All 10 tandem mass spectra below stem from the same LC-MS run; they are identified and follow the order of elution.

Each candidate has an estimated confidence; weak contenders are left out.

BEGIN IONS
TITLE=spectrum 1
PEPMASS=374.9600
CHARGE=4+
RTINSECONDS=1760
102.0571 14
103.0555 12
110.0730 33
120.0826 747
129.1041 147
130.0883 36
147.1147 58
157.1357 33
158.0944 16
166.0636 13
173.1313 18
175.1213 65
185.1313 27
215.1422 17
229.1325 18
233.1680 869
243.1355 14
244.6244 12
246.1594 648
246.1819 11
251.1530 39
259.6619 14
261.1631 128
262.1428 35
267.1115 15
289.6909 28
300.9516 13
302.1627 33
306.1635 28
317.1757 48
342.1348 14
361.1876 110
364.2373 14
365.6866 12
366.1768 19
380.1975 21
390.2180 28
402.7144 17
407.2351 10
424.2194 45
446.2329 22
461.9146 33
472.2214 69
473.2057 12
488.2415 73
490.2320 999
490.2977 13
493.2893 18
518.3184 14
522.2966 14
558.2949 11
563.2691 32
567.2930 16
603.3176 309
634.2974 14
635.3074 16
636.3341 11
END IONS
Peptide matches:
  LLHELSSTKPEDK (0.90)
Intensity explained: 11%
Protein match: Multifunctional fusion protein (rph, A0AAW9JSX9)
Measured neutral mass: 1495.811 Da
Order not fixed by the main ion series: E4-L5, S7-K9, P10-E11
Peak assignments:
| m/z | ion |
|---|---|
| 147.1147 | y1 |
| 262.1428 | y2 |
| 488.2415 | y4 |
| 244.6244 | y4++ |
| 402.7144 | y7++ |
| 446.2329 | y8++ |
| 567.2930 | y10++ |
| 424.2194 | y11+++ |
| 461.9146 | y12+++ |
| 364.2373 | b3 |
| 129.1041 | y1-H2O |
| 130.0883 | y1-NH3 |
| 558.2949 | y10-H2O++ |
| 102.0571 | Imm-E |
| 110.0730 | Imm-H |

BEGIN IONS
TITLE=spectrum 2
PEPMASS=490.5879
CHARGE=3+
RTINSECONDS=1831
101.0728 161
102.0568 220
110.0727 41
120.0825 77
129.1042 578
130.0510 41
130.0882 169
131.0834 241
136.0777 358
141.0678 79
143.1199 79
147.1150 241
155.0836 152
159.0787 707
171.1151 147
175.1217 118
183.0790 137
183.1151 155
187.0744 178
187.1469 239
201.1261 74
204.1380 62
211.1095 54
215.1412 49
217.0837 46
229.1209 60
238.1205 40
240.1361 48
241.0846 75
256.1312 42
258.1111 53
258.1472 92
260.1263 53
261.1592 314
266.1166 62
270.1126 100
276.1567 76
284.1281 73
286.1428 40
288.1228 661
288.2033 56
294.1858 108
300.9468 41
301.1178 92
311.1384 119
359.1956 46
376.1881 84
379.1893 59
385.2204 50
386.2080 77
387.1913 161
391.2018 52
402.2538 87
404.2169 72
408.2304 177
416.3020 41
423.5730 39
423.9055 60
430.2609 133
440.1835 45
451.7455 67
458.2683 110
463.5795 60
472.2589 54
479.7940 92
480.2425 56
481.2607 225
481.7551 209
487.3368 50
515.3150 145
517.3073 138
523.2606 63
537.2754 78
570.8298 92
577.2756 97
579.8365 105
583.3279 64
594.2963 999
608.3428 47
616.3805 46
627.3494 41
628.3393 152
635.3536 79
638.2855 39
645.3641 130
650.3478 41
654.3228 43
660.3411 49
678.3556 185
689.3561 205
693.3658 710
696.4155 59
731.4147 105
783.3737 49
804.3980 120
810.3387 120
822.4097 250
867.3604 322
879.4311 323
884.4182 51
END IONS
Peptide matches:
  KISEYGM[Oxidation]QLQEK (0.99)
Intensity explained: 22%
Protein match: Small ribosomal subunit protein uS4 (rpsD, A0AAW9JZZ5)
Measured neutral mass: 1468.742 Da
Order not fixed by the main ion series: K1-E4, Y5-G6
Peak assignments:
| m/z | ion |
|---|---|
| 147.1150 | y1 |
| 276.1567 | y2 |
| 404.2169 | y3 |
| 517.3073 | y4 |
| 645.3641 | y5 |
| 458.2683 | b4 |
| 678.3556 | b6 |
| 129.1042 | y1-H2O |
| 130.0882 | y1-NH3 |
| 258.1472 | y2-H2O |
| 386.2080 | y3-H2O |
| 387.1913 | y3-NH3 |
| 627.3494 | y5-H2O |
| 628.3393 | y5-NH3 |
| 660.3411 | b6-H2O |
| 101.0728 | Imm-Q |
| 102.0568 | Imm-E |
| 136.0777 | Imm-Y |
Likely co-fragmented peptide: TGEVGENFK, charge 2, m/z 490.74; its peaks: b2 159.0787, b3 288.1228, y2 294.1858, y3 408.2304, y4 537.2754, y5 594.2963, y6 693.3658, y7 822.4097, y8 879.4311

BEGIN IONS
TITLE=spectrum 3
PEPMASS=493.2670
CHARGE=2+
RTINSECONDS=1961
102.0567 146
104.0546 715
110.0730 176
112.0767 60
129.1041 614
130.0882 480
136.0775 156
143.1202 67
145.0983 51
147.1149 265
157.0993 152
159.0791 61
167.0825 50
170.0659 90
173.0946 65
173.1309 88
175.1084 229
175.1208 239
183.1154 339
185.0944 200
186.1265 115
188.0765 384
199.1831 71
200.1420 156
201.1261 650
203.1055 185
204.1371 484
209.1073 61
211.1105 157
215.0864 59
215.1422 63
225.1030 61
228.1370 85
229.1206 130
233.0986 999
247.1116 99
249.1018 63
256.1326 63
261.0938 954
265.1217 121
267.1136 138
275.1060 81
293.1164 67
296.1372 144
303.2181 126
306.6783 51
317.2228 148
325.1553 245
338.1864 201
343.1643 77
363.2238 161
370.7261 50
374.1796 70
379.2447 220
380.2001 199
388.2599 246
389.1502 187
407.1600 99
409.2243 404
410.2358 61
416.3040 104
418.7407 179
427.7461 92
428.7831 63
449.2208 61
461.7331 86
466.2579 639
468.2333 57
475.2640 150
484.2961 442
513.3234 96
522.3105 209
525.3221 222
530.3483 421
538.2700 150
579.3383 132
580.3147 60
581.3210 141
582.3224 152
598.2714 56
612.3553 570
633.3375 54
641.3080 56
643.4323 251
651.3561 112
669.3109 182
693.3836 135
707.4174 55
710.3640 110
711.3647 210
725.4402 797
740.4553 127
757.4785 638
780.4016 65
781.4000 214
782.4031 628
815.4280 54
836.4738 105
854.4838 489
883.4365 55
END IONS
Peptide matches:
  MELSHAIGK (0.99)
Intensity explained: 47%
Protein match: YlxQ-related RNA-binding protein (RAK27_05615, A0AAW9K422)
Measured neutral mass: 984.519 Da
Order not fixed by the main ion series: none
Peak assignments:
| m/z | ion |
|---|---|
| 147.1149 | y1 |
| 204.1371 | y2 |
| 317.2228 | y3 |
| 388.2599 | y4 |
| 525.3221 | y5 |
| 612.3553 | y6 |
| 306.6783 | y6++ |
| 725.4402 | y7 |
| 363.2238 | y7++ |
| 854.4838 | y8 |
| 427.7461 | y8++ |
| 261.0938 | b2 |
| 374.1796 | b3 |
| 598.2714 | b5 |
| 669.3109 | b6 |
| 782.4031 | b7 |
| 129.1041 | y1-H2O |
| 130.0882 | y1-NH3 |
| 186.1265 | y2-H2O |
| 836.4738 | y8-H2O |
| 418.7407 | y8-H2O++ |
| 233.0986 | a2 |
| 296.1372 | internal SHA |
| 338.1864 | internal LSH |
| 409.2243 | internal LSHA |
| 102.0567 | Imm-E |
| 104.0546 | Imm-M |
| 110.0730 | Imm-H |
Likely co-fragmented peptide: EVNLNIKR, charge 2, m/z 493.30; its peaks: y1 175.1208, b2 229.1206, y2 303.2181, b3 343.1643, y3 416.3040, y4 530.3483, y5 643.4323, y6 757.4785

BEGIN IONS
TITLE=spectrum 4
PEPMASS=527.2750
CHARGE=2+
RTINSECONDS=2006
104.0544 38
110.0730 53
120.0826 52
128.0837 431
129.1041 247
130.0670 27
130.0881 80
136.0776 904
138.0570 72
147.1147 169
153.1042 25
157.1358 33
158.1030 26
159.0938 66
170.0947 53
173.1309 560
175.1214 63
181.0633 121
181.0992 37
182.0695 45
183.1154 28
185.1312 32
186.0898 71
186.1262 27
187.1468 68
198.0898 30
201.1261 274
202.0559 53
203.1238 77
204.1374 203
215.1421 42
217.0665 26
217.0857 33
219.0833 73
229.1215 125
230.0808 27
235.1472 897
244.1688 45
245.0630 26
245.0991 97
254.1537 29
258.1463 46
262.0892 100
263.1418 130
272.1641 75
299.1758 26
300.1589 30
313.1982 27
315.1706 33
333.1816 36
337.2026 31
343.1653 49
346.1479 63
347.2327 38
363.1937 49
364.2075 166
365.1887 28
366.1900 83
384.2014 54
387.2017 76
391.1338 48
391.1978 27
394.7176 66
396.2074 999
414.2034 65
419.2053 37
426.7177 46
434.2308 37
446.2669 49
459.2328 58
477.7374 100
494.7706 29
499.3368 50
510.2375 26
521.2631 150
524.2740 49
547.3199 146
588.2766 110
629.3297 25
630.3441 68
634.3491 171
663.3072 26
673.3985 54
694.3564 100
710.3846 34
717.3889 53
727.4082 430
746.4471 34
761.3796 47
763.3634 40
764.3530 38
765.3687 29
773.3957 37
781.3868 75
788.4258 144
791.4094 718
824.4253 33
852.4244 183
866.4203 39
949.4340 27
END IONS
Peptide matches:
  VYPM[Oxidation]TLEGK (0.99)
Intensity explained: 55%
Measured neutral mass: 1052.535 Da
Order not fixed by the main ion series: none
Peak assignments:
| m/z | ion |
|---|---|
| 147.1147 | y1 |
| 204.1374 | y2 |
| 333.1816 | y3 |
| 446.2669 | y4 |
| 547.3199 | y5 |
| 694.3564 | y6 |
| 791.4094 | y7 |
| 396.2074 | y7++ |
| 477.7374 | y8++ |
| 263.1418 | b2 |
| 129.1041 | y1-H2O |
| 130.0881 | y1-NH3 |
| 186.1262 | y2-H2O |
| 315.1706 | y3-H2O |
| 727.4082 | y7-CH4SO |
| 773.3957 | y7-H2O |
| 364.2075 | y7-CH4SO++ |
| 387.2017 | y7-H2O++ |
| 235.1472 | a2 |
| 187.1468 | internal TL-CO |
| 215.1421 | internal TL |
| 245.0991 | internal PM[Oxidation] |
| 300.1589 | internal LEG |
| 346.1479 | internal PM[Oxidation]T |
| 459.2328 | internal PM[Oxidation]TL |
| 588.2766 | internal PM[Oxidation]TLE |
| 104.0544 | Imm-M |
| 136.0776 | Imm-Y |

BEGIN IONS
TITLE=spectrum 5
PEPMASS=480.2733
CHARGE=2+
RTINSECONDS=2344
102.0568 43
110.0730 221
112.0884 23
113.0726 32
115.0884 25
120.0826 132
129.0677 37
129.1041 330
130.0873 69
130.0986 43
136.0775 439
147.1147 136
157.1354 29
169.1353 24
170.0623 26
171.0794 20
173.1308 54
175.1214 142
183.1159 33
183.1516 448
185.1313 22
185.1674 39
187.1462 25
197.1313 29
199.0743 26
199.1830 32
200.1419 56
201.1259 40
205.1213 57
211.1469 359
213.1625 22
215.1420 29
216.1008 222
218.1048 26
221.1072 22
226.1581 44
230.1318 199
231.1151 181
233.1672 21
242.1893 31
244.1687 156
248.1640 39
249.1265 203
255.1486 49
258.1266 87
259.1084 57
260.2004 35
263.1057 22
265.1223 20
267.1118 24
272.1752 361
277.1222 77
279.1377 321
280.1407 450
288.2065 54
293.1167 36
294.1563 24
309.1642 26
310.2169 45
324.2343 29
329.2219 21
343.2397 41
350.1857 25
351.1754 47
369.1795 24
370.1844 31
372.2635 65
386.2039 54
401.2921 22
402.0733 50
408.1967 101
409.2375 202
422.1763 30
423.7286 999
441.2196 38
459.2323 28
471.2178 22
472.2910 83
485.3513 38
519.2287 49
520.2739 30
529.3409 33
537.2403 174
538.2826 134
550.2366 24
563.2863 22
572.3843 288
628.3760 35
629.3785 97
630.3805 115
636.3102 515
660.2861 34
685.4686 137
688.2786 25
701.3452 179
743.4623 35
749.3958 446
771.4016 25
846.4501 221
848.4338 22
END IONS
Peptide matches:
  LPLVEC[Carbamidomethyl]TK (0.99)
Intensity explained: 38%
Protein match: 4-hydroxy-tetrahydrodipicolinate synthase (dapA, A0AAW9JYF3)
Measured neutral mass: 958.532 Da
Order not fixed by the main ion series: none
Peak assignments:
| m/z | ion |
|---|---|
| 147.1147 | y1 |
| 248.1640 | y2 |
| 408.1967 | y3 |
| 537.2403 | y4 |
| 636.3102 | y5 |
| 749.3958 | y6 |
| 846.4501 | y7 |
| 423.7286 | y7++ |
| 211.1469 | b2 |
| 324.2343 | b3 |
| 129.1041 | y1-H2O |
| 130.0873 | y1-NH3 |
| 519.2287 | y4-H2O |
| 183.1516 | a2 |
| 310.2169 | internal PLV |
| 102.0568 | Imm-E |

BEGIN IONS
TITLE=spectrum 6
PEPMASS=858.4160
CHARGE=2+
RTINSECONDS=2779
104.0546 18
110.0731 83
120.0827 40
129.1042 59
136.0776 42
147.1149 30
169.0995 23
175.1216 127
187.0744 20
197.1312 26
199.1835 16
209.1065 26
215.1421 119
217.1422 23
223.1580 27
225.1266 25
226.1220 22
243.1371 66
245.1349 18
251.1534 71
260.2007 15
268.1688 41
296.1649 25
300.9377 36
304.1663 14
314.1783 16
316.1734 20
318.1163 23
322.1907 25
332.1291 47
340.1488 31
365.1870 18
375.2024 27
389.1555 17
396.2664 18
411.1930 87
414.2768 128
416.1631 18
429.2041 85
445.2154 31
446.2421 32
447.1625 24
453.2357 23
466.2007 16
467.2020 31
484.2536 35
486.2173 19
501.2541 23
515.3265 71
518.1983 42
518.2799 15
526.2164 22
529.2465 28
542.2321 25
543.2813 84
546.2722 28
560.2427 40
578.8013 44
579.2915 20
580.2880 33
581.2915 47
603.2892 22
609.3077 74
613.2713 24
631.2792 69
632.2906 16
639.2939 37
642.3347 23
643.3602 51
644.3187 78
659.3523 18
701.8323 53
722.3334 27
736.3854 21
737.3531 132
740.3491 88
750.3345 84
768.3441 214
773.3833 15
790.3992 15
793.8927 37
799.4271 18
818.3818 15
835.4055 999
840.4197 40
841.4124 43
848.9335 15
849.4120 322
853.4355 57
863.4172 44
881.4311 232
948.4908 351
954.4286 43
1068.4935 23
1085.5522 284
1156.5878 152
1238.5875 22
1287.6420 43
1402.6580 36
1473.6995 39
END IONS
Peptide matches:
  EIADMAHLPEYAAER (0.99)
Intensity explained: 76%
Protein match: Riboflavin biosynthesis protein (ribF, A0AAW9JS48)
Measured neutral mass: 1714.817 Da
Order not fixed by the main ion series: P9-E10
Peak assignments:
| m/z | ion |
|---|---|
| 175.1216 | y1 |
| 304.1663 | y2 |
| 375.2024 | y3 |
| 446.2421 | y4 |
| 609.3077 | y5 |
| 835.4055 | y7 |
| 948.4908 | y8 |
| 1085.5522 | y9 |
| 543.2813 | y9++ |
| 1156.5878 | y10 |
| 578.8013 | y10++ |
| 1287.6420 | y11 |
| 644.3187 | y11++ |
| 1402.6580 | y12 |
| 701.8323 | y12++ |
| 1473.6995 | y13 |
| 737.3531 | y13++ |
| 793.8927 | y14++ |
| 243.1371 | b2 |
| 314.1783 | b3 |
| 429.2041 | b4 |
| 560.2427 | b5 |
| 631.2792 | b6 |
| 768.3441 | b7 |
| 881.4311 | b8 |
| 818.3818 | y7-NH3 |
| 225.1266 | b2-H2O |
| 296.1649 | b3-H2O |
| 411.1930 | b4-H2O |
| 542.2321 | b5-H2O |
| 613.2713 | b6-H2O |
| 750.3345 | b7-H2O |
| 863.4172 | b8-H2O |
| 215.1421 | a2 |
| 603.2892 | a6 |
| 740.3491 | a7 |
| 853.4355 | a8 |
| 849.4120 | prec-H2O++ |
| 187.0744 | internal AD |
| 209.1065 | internal AH |
| 223.1580 | internal HL-CO |
| 251.1534 | internal HL |
| 318.1163 | internal ADM |
| 322.1907 | internal AHL |
| 340.1488 | internal MAH |
| 389.1555 | internal ADMA |
| 453.2357 | internal MAHL |
| 104.0546 | Imm-M |
| 110.0731 | Imm-H |
| 136.0776 | Imm-Y |

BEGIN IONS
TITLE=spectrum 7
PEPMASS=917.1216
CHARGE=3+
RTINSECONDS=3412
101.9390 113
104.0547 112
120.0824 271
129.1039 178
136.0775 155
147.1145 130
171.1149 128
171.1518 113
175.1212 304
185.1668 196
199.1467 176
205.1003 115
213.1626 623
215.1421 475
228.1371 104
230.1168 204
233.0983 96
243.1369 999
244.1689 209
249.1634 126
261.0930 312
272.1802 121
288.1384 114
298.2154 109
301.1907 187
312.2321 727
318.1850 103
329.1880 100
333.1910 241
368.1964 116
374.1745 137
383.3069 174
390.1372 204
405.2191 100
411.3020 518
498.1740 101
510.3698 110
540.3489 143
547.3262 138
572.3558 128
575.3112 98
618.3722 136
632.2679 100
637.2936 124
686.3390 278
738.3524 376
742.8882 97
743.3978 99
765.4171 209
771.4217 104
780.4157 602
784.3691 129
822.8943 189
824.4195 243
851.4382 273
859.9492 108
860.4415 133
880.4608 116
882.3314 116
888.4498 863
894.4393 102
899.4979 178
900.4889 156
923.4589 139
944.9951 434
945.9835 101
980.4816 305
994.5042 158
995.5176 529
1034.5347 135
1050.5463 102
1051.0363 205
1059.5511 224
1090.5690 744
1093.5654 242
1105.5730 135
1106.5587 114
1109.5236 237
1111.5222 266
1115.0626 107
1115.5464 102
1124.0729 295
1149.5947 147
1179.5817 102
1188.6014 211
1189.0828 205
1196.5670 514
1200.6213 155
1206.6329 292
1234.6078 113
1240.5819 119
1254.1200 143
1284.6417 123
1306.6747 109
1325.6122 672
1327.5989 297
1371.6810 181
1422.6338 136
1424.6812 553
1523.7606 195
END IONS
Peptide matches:
  LEMEEQTLGAYLSGHPVESFENIR (0.99)
Intensity explained: 36%
Protein match: DNA polymerase III subunit alpha (dnaE, A0AAW9JV80)
Measured neutral mass: 2748.343 Da
Order not fixed by the main ion series: L1-E2, G14-H15, P16-V17, E18-I23
Peak assignments:
| m/z | ion |
|---|---|
| 175.1212 | y1 |
| 894.4393 | y7 |
| 1090.5690 | y9 |
| 1284.6417 | y11 |
| 1371.6810 | y12 |
| 686.3390 | y12++ |
| 742.8882 | y13++ |
| 824.4195 | y14++ |
| 859.9492 | y15++ |
| 888.4498 | y16++ |
| 944.9951 | y17++ |
| 995.5176 | y18++ |
| 1059.5511 | y19++ |
| 1124.0729 | y20++ |
| 1188.6014 | y21++ |
| 1254.1200 | y22++ |
| 243.1369 | b2 |
| 374.1745 | b3 |
| 632.2679 | b5 |
| 1050.5463 | y19-H2O++ |
| 1051.0363 | y19-NH3++ |
| 1115.0626 | y20-H2O++ |
| 1115.5464 | y20-NH3++ |
| 1179.5817 | y21-H2O++ |
| 215.1421 | a2 |
| 390.1372 | internal EME |
| 405.2191 | internal LGAY |
| 104.0547 | Imm-M |
| 120.0824 | Imm-F |
| 136.0775 | Imm-Y |

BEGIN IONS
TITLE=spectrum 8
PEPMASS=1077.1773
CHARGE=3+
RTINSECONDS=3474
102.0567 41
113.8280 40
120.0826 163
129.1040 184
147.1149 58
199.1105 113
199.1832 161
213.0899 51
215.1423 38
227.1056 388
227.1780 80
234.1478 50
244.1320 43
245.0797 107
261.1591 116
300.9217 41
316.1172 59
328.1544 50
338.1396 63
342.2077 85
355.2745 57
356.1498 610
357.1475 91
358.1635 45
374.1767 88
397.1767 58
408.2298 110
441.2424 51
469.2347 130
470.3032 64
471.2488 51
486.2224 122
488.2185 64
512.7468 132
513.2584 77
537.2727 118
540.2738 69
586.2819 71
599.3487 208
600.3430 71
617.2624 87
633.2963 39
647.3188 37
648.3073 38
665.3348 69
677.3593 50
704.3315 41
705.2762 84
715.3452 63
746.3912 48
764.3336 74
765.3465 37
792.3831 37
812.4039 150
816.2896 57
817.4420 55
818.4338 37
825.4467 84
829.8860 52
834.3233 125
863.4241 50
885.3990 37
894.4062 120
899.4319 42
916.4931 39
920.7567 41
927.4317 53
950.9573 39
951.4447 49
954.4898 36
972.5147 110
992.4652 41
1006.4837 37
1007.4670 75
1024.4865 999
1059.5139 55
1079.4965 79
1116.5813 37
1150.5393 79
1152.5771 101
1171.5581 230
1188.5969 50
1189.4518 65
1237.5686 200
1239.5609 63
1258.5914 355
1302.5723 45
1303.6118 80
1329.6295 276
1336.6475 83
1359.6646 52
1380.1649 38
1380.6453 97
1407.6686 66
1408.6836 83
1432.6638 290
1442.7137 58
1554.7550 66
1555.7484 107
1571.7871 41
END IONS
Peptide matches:
  KIIDEPEFSEDEPEEIASFPDFQEFNK (0.99)
Intensity explained: 70%
Protein match: YslB family protein (RAK27_06865, A0AAW9JXZ5)
Measured neutral mass: 3228.510 Da
Order not fixed by the main ion series: K1-I3, P6-E7, S9-E10, P13-E14
Peak assignments:
| m/z | ion |
|---|---|
| 147.1149 | y1 |
| 261.1591 | y2 |
| 408.2298 | y3 |
| 537.2727 | y4 |
| 665.3348 | y5 |
| 812.4039 | y6 |
| 927.4317 | y7 |
| 1024.4865 | y8 |
| 512.7468 | y8++ |
| 1171.5581 | y9 |
| 586.2819 | y9++ |
| 1258.5914 | y10 |
| 1329.6295 | y11 |
| 1442.7137 | y12 |
| 899.4319 | y15++ |
| 355.2745 | b3 |
| 470.3032 | b4 |
| 599.3487 | b5 |
| 825.4467 | b7 |
| 972.5147 | b8 |
| 1188.5969 | b10 |
| 1303.6118 | b11 |
| 1432.6638 | b12 |
| 829.8860 | b14++ |
| 894.4062 | b15++ |
| 950.9573 | b16++ |
| 129.1040 | y1-H2O |
| 244.1320 | y2-NH3 |
| 647.3188 | y5-H2O |
| 648.3073 | y5-NH3 |
| 1006.4837 | y8-H2O |
| 1007.4670 | y8-NH3 |
| 885.3990 | b15-H2O++ |
| 199.1105 | internal EP-CO |
| 199.1832 | internal II-CO |
| 213.0899 | internal PD |
| 227.1056 | internal EP |
| 227.1780 | internal II |
| 245.0797 | internal DE |
| 338.1396 | internal EPE-H2O |
| 342.2077 | internal IID |
| 356.1498 | internal EPE |
| 358.1635 | internal IDE |
| 374.1767 | internal PEF |
| 469.2347 | internal PEEI |
| 471.2488 | internal IIDE |
| 488.2185 | internal PDFQ |
| 540.2738 | internal PEEIA |
| 617.2624 | internal PDFQE |
| 764.3336 | internal PDFQEF |
| 102.0567 | Imm-E |
| 120.0826 | Imm-F |

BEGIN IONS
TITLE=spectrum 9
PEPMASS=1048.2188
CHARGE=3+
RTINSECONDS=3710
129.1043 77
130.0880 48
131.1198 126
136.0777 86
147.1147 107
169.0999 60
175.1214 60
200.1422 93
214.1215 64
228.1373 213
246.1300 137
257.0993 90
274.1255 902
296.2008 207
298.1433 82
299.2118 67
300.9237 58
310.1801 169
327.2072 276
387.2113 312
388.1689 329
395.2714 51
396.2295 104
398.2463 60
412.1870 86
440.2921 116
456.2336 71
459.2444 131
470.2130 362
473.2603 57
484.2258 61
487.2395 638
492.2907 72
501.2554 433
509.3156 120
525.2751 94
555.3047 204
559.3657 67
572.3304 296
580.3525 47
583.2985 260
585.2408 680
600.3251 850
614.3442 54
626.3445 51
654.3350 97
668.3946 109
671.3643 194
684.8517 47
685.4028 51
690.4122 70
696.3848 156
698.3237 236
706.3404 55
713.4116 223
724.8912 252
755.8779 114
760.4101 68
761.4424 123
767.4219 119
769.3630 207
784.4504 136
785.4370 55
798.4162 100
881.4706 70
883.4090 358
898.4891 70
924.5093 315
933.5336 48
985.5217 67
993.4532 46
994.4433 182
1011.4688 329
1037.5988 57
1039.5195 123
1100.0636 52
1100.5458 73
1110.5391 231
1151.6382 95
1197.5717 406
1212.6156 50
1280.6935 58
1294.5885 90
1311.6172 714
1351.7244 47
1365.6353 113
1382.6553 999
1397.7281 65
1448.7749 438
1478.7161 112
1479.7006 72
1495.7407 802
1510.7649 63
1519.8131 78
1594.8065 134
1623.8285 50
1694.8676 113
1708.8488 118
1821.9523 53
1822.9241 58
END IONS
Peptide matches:
  VAGVDIQHIGDAGYGGLAPAENIYAMSLAIR (0.90)
Intensity explained: 16%
Protein match: Haloacid dehalogenase-like hydrolase (RAK27_14195, A0AAW9KCF9)
Measured neutral mass: 3141.635 Da
Order not fixed by the main ion series: V1-G3, D5-I9, G10-G16, S27-I30
Peak assignments:
| m/z | ion |
|---|---|
| 175.1214 | y1 |
| 559.3657 | y5 |
| 690.4122 | y6 |
| 761.4424 | y7 |
| 924.5093 | y8 |
| 1037.5988 | y9 |
| 1151.6382 | y10 |
| 1280.6935 | y11 |
| 1351.7244 | y12 |
| 1448.7749 | y13 |
| 724.8912 | y13++ |
| 1519.8131 | y14 |
| 760.4101 | y14++ |
| 228.1373 | b3 |
| 327.2072 | b4 |
| 933.5336 | b9 |
| 755.8779 | b16++ |
| 1623.8285 | b17 |
| 1694.8676 | b18 |
| 200.1422 | a3 |
| 299.2118 | a4 |
| 136.0777 | Imm-Y |
Likely co-fragmented peptide: IC[Carbamidomethyl]LNVLANSVQNAIDC[Carbamidomethyl]YK, charge 2, m/z 1048.03; its peaks: y1 147.1147, b2 274.1255, y2 310.1801, b3 387.2113, y3 470.2130, b4 501.2554, y4 585.2408, b5 600.3251, y5 698.3237, b6 713.4116, y6 769.3630, b7 784.4504, y7 883.4090, b8 898.4891, b9 985.5217, y8 1011.4688, y9 1110.5391, y10 1197.5717, y11 1311.6172, y12 1382.6553, y13 1495.7407, y14 1594.8065, y15 1708.8488

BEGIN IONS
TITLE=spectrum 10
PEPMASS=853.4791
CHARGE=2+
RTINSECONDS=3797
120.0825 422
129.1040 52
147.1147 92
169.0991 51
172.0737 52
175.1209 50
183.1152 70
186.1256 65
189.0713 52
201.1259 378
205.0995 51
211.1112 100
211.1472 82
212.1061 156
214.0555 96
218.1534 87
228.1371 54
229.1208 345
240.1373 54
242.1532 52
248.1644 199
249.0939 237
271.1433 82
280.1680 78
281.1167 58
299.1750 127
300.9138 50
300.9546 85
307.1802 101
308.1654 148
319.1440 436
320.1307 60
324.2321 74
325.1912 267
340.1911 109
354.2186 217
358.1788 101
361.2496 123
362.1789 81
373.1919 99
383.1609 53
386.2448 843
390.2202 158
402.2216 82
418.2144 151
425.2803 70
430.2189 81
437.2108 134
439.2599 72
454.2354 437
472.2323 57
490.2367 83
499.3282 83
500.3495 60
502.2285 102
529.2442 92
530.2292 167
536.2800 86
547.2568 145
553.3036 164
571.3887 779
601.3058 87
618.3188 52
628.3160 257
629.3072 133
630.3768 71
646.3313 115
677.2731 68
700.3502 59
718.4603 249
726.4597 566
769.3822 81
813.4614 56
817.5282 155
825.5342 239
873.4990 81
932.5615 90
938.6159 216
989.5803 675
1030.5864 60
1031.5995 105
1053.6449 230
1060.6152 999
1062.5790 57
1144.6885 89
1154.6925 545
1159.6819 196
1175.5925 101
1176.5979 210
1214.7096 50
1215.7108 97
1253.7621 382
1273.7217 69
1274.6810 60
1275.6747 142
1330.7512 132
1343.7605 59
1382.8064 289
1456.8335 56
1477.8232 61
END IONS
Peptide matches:
  EVFGNVAGDVFPLLTK (0.90)
Intensity explained: 43%
Protein match: Mannose-6-phosphate isomerase (manA, A0AAW9JL77)
Measured neutral mass: 1704.944 Da
Order not fixed by the main ion series: E1-V2, P12-L13
Peak assignments:
| m/z | ion |
|---|---|
| 147.1147 | y1 |
| 248.1644 | y2 |
| 361.2496 | y3 |
| 571.3887 | y5 |
| 718.4603 | y6 |
| 817.5282 | y7 |
| 932.5615 | y8 |
| 989.5803 | y9 |
| 1060.6152 | y10 |
| 1159.6819 | y11 |
| 1273.7217 | y12 |
| 1330.7512 | y13 |
| 1477.8232 | y14 |
| 229.1208 | b2 |
| 547.2568 | b5 |
| 646.3313 | b6 |
| 129.1040 | y1-H2O |
| 211.1112 | b2-H2O |
| 358.1788 | b3-H2O |
| 529.2442 | b5-H2O |
| 530.2292 | b5-NH3 |
| 628.3160 | b6-H2O |
| 629.3072 | b6-NH3 |
| 201.1259 | a2 |
| 228.1371 | internal VAG |
| 271.1433 | internal GNV |
| 319.1440 | internal FGN |
| 324.2321 | internal PLL |
| 418.2144 | internal VFGN |
| 425.2803 | internal PLLT |
| 120.0825 | Imm-F |
Likely co-fragmented peptide: NPLEVTDLVPEVIIR, charge 2, m/z 854.00; its peaks: y1 175.1209, b2 212.1061, b3 325.1912, b4 454.2354, b5 553.3036, y6 726.4597, b7 769.3822, y7 825.5342, y8 938.6159, y9 1053.6449, y10 1154.6925, y11 1253.7621, y12 1382.8064

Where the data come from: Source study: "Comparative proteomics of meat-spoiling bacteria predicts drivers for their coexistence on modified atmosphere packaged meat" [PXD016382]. Sample conditions: material: bacterial cells; medium: meat simulation medium; time: exponential growth phase. Enzyme: trypsin. Tandem mass spectra were obtained on Q Exactive HF-X by means of HCD fragmentation.